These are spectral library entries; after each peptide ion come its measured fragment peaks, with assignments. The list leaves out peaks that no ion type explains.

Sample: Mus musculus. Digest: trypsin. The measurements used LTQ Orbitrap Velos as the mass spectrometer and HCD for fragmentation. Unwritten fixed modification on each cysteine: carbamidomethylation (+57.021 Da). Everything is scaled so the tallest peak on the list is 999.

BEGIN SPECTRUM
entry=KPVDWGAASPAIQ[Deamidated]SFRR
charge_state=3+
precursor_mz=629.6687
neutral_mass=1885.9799
ProductMz I(rel)    Ion
724.379   999       y(13)²⁺
175.119   699       y(1)
631.339   641       y(12)²⁺
169.133   640       int PV-CO
312.156   575       int PVD
159.093   399       immonium W
781.892   379       y(14)²⁺
958.511   293       y(8)-NH3
488.274   271       y(8)²⁺
197.129   260       int PV
307.213   260       b(3)-H2O
879.955   217       y(16)²⁺
169.097   209       int PA
831.414   188       y(15)²⁺
548.294   185       y(4)-NH3
975.531   177       y(8)
565.315   173       y(4)
440.250   155       b(4)
226.157   155       b(2)
531.783   146       y(9)²⁺
677.332   131       y(5)-NH3
315.144   128       int WGA
567.303   124       y(10)²⁺
790.414   122       y(6)-NH3
158.092   119       y(1)-NH3
430.174   117       int DWGA
715.861   116       y(13)-NH3²⁺
209.128   114       b(2)-NH3
308.202   114       b(3)-NH3
END SPECTRUM
Probability correct: 98%